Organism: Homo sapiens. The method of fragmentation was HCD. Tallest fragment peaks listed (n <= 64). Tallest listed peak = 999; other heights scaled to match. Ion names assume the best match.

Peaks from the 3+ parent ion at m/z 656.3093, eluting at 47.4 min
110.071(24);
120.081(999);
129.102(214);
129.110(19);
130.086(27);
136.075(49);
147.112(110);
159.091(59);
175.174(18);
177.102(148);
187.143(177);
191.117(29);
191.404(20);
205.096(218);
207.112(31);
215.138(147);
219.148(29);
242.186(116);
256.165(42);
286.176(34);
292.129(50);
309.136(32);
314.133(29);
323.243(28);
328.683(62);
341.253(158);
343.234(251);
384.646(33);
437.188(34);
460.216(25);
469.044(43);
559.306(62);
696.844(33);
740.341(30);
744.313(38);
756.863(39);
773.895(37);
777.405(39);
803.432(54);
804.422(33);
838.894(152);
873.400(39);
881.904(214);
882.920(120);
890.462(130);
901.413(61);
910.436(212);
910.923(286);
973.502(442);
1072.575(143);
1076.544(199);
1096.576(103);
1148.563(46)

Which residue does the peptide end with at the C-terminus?
Lysine, K.

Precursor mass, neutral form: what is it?
From (m/z − 1.00728) × 3 we get 1965.906 Da.

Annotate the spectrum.
147.112 [y1+ +K], 343.234 [y3+ +PV], 559.306 [y5+ +SE], 328.683 [y6++ +P], 803.432 [y7+ +F], 890.462 [y8+ +S], 1076.544 [y9+ +W], 756.863 [y13++], 881.904 [y15++ +SY], 205.096 [b2+ +FG], 292.129 [b3+ +S], 129.102 [y1-H2O+], 130.086 [y1-NH3+], 873.400 [y15-NH3++], 901.413 [y16-H2O++], 437.188 [b4-H2O+], 177.102 [a2+], 314.133 [int. PSE], 110.071 [immonium H], 120.081 [immonium F], 136.075 [immonium Y], 159.091 [immonium W]

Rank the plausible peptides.
FGSYNNHAWSFPSEPVK (99%)

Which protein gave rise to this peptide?
Natural cytotoxicity triggering receptor 1 (NCR1, O76036), residues 191 to 207.